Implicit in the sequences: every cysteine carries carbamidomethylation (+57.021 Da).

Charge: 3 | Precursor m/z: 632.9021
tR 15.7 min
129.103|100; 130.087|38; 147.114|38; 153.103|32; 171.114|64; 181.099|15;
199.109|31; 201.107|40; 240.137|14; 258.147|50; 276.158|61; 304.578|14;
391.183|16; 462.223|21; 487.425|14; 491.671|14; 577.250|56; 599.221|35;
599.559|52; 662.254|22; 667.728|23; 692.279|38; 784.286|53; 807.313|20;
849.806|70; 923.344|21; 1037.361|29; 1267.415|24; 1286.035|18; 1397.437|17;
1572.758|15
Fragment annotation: 147.11 (y1) | 276.16 (y2) | 391.18 (y3) | 462.22 (y4) | 577.25 (y5) | 692.28 (y6) | 807.31 (y7) | 1037.36 (y9) | 1267.42 (y11) | 784.29 (y14++) | 849.81 (y15++) | 599.22 (y16+++) | 199.11 (b2) | 129.10 (y1-H2O) | 130.09 (y1-NH3) | 258.15 (y2-H2O) | 181.10 (b2-H2O) | 171.11 (a2) | 599.56 (y16+++ iso1)
Plausible peptides:
1) TPMGDKDDDDDDDADEK [confident, 99%]
PTMs: none; Calculated mass: 1895.6851 Da; Mass error: -0.3 ppm; Share of listed intensity explained: 77%; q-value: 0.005

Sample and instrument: Digestion of the proteins employed trypsin. Note that the data were acquired on Orbitrap Exploris 480 with HCD fragmentation.